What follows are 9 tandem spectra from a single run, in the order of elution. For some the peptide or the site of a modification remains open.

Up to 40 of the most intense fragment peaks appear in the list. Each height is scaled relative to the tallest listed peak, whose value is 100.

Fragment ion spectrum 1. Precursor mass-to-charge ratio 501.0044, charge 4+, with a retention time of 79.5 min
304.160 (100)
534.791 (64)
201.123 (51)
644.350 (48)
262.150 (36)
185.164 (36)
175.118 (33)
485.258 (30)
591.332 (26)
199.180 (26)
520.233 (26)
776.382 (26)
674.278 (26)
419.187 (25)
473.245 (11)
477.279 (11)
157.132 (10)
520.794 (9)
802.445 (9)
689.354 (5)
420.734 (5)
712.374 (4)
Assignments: y1 = 175.118, y2 = 304.160, y3 = 419.187, y4 = 520.233, b9^2 = 485.258, b10^2 = 534.791, b11^2 = 591.332, a2 = 201.123
Assignment: DLKAN[Deamidated]GNRVVLEGNTDER
Confidence: 70%
Could also be: DLKANGN[Deamidated]RVVLEGNTDER, probability 15%

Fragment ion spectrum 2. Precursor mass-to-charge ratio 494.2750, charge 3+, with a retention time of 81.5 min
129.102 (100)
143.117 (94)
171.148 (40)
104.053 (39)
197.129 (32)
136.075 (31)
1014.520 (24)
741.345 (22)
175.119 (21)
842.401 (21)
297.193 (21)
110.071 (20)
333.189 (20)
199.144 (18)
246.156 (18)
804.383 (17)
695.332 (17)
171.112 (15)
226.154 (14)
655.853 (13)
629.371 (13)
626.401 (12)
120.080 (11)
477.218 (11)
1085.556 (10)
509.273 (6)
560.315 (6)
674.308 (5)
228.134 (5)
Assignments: y1 = 175.119, y2 = 246.156, y3 = 333.189, y5 = 560.315, y7 = 804.383, y9 = 1014.520, y10 = 1085.556, y12^2 = 655.853, b2 = 171.112, b10-18^2 = 509.273, a2 = 143.117, int. PKA = 297.193
Assignment: AVPKAPIN[Deamidated]ENISAR
Confidence: 95%

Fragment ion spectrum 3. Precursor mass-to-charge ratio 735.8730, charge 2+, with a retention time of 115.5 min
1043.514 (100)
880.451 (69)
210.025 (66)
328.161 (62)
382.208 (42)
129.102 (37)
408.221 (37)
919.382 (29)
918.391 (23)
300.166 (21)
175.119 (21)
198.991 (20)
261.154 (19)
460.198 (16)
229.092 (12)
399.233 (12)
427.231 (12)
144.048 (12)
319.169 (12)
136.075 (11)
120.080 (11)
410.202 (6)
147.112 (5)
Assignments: y1 = 147.112, y2 = 261.154, y3 = 408.221, y8 = 880.451, y9 = 1043.514, b4 = 328.161, b5 = 427.231, b5-17 = 410.202, a2 = 129.102, a4 = 300.166, a5 = 399.233, int. GGN = 229.092, Imm-F = 120.080, Imm-Y = 136.075
Assignment: VGGNVYGQSSIFNK picked at isotope +1
Confidence: 90%

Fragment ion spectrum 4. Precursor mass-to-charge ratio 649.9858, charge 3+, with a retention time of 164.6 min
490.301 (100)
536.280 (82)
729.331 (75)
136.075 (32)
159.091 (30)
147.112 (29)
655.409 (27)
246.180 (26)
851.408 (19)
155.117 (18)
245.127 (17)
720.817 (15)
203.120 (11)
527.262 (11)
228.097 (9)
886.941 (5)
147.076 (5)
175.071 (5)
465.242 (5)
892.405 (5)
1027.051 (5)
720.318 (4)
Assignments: y1 = 147.112, y2 = 246.180, y4 = 490.301, y14^2 = 886.941, b2 = 175.071, b12^2 = 729.331, b3-18 = 228.097, b12-18^2 = 720.318, b12-17^2 = 720.817, b15-17^2 = 892.405, a2 = 147.076, int. PF = 245.127, Imm-W = 159.091
Assignment: SSANWLREHFNDPFVK picked at isotope +1
Confidence: 85%

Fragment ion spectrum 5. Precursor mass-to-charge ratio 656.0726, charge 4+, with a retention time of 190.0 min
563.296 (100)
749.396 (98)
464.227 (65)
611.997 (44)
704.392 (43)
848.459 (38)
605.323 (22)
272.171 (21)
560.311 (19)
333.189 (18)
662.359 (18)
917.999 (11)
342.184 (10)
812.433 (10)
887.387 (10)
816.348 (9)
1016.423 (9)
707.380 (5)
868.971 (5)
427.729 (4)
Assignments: y3 = 333.189, y4 = 464.227, y5 = 563.296, y6 = 662.359, y7 = 749.396, y8 = 848.459, b7 = 816.348, b8 = 887.387, b9 = 1016.423
Assignment: MQEELANAEVTGQSGGGLVSVVMTGR picked at isotope +1
Confidence: 90%

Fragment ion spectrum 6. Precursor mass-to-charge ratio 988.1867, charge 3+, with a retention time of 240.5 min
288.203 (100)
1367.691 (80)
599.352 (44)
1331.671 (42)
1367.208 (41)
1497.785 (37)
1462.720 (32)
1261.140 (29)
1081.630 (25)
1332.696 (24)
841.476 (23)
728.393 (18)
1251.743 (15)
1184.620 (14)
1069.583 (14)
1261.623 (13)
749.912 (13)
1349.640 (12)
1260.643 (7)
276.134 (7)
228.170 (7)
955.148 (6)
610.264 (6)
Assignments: y2 = 288.203, y5 = 599.352, y6 = 728.393, y7 = 841.476, y9 = 1069.583, y10 = 1184.620, y11 = 1331.671, y12 = 1462.720, y21^2 = 1260.643, y24^2 = 1367.208, b2 = 228.170, b14^2 = 749.912, y21^2 isotope = 1261.140
Assignment: VKGGVTTVLITEYHMFDEVIEPVDLR picked at isotope +2
Confidence: 85%

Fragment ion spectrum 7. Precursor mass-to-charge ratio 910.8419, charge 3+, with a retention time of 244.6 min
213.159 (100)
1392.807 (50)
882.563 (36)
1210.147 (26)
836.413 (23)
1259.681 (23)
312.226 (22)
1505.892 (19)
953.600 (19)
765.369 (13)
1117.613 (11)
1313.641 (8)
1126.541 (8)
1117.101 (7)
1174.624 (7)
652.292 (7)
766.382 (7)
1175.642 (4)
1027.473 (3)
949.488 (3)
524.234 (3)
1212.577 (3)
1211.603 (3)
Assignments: y8 = 882.563, y9 = 953.600, y13 = 1392.807, y14 = 1505.892, y21^2 = 1117.101, y22^2 = 1174.624, y23^2 = 1210.147, y24^2 = 1259.681, b2 = 213.159, b3 = 312.226, b11 = 1126.541
Assignment: VLVADN[Deamidated]AAYAHVLPENVAPLIVELAK
Confidence: 80%

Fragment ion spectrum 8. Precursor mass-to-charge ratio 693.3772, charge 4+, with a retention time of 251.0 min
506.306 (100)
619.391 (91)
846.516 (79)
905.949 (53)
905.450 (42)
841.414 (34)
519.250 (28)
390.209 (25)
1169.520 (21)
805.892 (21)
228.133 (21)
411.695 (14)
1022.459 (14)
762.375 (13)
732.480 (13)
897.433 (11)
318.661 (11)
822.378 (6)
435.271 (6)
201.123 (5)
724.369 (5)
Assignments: y3 = 435.271, y4 = 506.306, y5 = 619.391, y6 = 732.480, y7 = 846.516, b5^2 = 318.661, b7 = 822.378, b7^2 = 411.695, b9 = 1022.459, b10 = 1169.520, b14^2 = 805.892, b15^2 = 841.414, b16^2 = 905.450, int. IN = 228.133, b16^2 isotope = 905.949
Assignment: RIHNDADAEFKEALAQINLIALFR picked at isotope +2
Confidence: 99%

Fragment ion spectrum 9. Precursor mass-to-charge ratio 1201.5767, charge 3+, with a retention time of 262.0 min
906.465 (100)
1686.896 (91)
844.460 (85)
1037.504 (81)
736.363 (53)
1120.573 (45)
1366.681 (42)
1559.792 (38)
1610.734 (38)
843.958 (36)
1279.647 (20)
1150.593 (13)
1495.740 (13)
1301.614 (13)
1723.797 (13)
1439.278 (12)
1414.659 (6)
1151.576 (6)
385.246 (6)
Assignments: y6 = 736.363, y8 = 906.465, y9 = 1037.504, y10 = 1150.593, y11 = 1279.647, y12 = 1366.681, y13 = 1495.740, y14 = 1610.734, y15 = 1723.797, b11 = 1301.614
Assignment: ADRQPEFTQIDIETSFLDESEIMGLTESMIR picked at isotope +1
Confidence: 90%

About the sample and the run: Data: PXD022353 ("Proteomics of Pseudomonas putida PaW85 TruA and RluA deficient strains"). Origin (species): Pseudomonas putida KT2440. Proteins were digested with trypsin. Note that the instrument was LTQ Orbitrap XL.